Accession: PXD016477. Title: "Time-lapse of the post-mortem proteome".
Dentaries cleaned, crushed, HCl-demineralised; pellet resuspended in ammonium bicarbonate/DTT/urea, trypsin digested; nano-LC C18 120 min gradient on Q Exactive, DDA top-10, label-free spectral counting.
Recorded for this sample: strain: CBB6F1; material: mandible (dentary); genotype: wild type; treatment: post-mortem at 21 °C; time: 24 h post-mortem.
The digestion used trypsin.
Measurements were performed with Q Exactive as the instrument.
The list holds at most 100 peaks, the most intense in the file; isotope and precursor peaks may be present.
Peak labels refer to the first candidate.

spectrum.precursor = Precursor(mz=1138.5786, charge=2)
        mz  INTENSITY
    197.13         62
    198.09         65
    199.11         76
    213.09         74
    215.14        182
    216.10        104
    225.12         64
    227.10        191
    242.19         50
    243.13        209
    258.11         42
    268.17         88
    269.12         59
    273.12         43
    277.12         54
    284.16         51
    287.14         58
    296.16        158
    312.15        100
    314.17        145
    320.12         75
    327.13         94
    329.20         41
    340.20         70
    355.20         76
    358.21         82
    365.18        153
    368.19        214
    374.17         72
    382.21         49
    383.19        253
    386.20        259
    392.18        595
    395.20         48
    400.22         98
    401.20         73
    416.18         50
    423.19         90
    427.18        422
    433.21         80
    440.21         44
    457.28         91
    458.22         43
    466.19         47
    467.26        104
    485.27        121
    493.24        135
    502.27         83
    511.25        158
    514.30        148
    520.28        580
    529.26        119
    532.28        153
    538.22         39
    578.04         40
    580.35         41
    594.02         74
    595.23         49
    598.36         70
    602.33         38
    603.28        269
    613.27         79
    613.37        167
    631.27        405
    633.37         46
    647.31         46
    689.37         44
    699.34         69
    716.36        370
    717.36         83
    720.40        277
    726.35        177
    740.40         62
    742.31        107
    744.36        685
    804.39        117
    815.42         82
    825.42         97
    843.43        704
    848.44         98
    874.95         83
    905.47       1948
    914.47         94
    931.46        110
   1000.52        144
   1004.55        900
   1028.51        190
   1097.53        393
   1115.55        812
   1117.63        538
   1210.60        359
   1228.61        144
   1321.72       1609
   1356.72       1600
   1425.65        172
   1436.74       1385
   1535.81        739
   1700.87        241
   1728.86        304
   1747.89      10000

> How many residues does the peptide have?
The peptide has 22 residues.

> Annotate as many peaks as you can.
392.18: y3, 520.28: y4, 720.40: y6, 848.44: y8, 905.47: y9, 1004.55: y10, 1117.63: y11, 1321.72: y13, 1436.74: y14, 1535.81: y15, 1747.89: y17, 243.13: b2, 314.17: b3, 401.20: b4, 529.26: b5, 277.12: y2-H2O, 374.17: y3-H2O, 502.27: y4-H2O, 225.12: b2-H2O, 296.16: b3-H2O, 383.19: b4-H2O, 511.25: b5-H2O, 215.14: a2, 198.09: int(SQ-H2O), 199.11: int(PE-CO), 213.09: int(PD), 216.10: int(SQ), 227.10: int(PE), 242.19: int(LK), 269.12: int(ASQ-H2O), 273.12: int(GGAS), 287.14: int(ASQ), 312.15: int(PDV), 320.12: int(DGF), 355.20: int(KPE), 400.22: int(LASQ), 427.18: int(PDVD), 433.21: int(DGFL), 440.21: int(QPDV), 631.27: int(PDVDGF)

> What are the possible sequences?
ELASQPDVDGFLVGGASLKPEF [secure, 99%]